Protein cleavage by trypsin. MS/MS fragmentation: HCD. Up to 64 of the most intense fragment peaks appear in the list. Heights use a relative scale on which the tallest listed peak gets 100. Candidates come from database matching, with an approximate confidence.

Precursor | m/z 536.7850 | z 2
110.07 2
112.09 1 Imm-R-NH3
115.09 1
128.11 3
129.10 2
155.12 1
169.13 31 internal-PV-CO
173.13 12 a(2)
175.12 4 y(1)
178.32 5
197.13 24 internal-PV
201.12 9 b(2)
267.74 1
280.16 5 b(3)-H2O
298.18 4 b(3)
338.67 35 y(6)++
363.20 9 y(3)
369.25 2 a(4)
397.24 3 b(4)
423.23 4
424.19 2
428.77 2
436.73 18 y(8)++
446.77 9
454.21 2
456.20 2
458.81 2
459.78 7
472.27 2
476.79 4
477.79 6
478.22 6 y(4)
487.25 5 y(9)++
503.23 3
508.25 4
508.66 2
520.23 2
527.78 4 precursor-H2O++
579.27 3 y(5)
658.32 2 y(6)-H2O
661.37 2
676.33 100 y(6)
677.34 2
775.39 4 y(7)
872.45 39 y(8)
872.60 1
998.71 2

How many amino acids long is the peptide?
Residue count: 10.

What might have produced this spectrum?
VTPVPTDSTR (confidence 0.99)

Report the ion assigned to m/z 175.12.
The peak at m/z 175.12 belongs to y(1), i.e. the last residue (R), charge 1+.

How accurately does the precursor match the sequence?
Error in ppm: -0.6 (calculated m/z 536.7853).

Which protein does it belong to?
Ribosomal protein S11-domain containing protein (AAT19DRAFT_9265, A0A2T0AJK2, Rhodotorula toruloides), residues 165 to 174 (not unique: other genes encoding it, 3).

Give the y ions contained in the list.
y1, y3, y4, y5, y6, y7, y8 and y9.